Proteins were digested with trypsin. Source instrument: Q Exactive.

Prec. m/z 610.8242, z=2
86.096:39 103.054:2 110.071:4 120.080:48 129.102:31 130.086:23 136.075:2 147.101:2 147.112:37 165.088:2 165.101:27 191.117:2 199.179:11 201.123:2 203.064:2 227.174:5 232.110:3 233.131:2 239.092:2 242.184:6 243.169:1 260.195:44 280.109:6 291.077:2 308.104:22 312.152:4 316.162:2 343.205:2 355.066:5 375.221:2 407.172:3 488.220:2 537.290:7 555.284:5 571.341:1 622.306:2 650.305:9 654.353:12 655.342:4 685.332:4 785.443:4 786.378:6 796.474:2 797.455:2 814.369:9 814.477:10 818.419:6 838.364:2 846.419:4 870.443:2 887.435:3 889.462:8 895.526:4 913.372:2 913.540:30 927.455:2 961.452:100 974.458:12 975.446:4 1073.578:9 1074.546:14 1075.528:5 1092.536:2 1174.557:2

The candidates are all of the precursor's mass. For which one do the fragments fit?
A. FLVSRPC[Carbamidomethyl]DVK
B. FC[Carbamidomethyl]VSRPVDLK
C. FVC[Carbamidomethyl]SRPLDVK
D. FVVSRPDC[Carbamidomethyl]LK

FC[Carbamidomethyl]VSRPVDLK (B). Matched b and y ions: 4 for A, 14 for B, 8 for C and 6 for D.

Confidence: very strong
Fragment matches: b8 961.452; immonium F 120.080; y2 260.195; immonium L/I 86.096; y1 147.112; y1-H2O 129.102; y8 913.540; y1-NH3 130.086; b2 308.104; b9 1074.546; y7 814.477; y9 1073.578; b5 650.305; y9(2+) 537.290; y2-H2O 242.184; a2 280.109; int. PVD 312.152; b7 846.419; y8-H2O 895.526; b3 407.172; y7-NH3 797.455; y3 375.221; int. VSR 343.205; a5 622.306; y7-H2O 796.474; y5 571.341; y2-NH3 243.169